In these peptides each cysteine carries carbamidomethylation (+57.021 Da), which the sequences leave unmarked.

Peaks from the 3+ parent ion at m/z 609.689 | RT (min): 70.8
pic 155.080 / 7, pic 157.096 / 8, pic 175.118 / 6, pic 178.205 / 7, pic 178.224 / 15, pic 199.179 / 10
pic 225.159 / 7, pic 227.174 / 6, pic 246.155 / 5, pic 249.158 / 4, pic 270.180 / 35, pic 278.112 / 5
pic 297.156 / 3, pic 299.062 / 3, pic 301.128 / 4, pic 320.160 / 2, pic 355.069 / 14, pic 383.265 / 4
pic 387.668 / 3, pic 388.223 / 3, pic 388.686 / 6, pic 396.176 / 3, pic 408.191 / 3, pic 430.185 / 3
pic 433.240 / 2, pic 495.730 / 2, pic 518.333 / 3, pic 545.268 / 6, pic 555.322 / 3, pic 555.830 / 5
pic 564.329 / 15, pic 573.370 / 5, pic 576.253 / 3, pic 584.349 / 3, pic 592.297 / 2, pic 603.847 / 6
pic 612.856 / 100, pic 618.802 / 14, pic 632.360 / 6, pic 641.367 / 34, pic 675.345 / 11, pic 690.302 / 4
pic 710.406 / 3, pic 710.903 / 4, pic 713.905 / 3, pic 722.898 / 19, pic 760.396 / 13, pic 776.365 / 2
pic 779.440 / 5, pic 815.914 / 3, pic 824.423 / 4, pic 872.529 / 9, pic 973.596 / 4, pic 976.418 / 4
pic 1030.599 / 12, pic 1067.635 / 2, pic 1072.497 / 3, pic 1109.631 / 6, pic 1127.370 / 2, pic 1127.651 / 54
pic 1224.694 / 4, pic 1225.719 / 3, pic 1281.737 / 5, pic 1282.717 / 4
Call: GVLLYGPPGTGK[GG]TLLAR
Confidence: 99%
PTMs: a diglycine remnant of ubiquitin on K12; Explained intensity: 64%; Bonds covered: 11 of 16; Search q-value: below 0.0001; Protein match: 26S proteasome regulatory subunit 8 (PSMC5, P62195); Taxon: Homo sapiens; Measured neutral mass: 1826.045 Da; Order not shown by the fragments: G1-V2, G9-T10, G11-K12, T13-L15
Interpreted peaks: 155.080 int. GP; 157.096 b2; 175.118 y1; 199.179 int. LL-CO; 227.174 int. LL; 246.155 y2; 270.180 b3; 383.265 b4; 555.322 y10-H2O++; 564.329 y10++; 573.370 y5; 603.847 y11-H2O++; 612.856 y11++; 632.360 y12-H2O++; 641.367 y12++; 722.898 y13++; 779.440 y14++; 872.529 y7; 1030.599 y9; 1109.631 y10-H2O; 1127.651 y10; 1224.694 y11

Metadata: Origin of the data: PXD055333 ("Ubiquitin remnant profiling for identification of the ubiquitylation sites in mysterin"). Sample source (organism): Homo sapiens. Recorded for this sample: strain: HEK293T; material: cells; genotype: mysterin RING finger and RZ finger mutant (H4014N/H4509A) overexpression; extract: K-ε-GG ubiquitin remnant peptide enrichment. Proteolysis was carried out with trypsin. Spectra were recorded on Orbitrap Fusion Lumos using HCD fragmentation.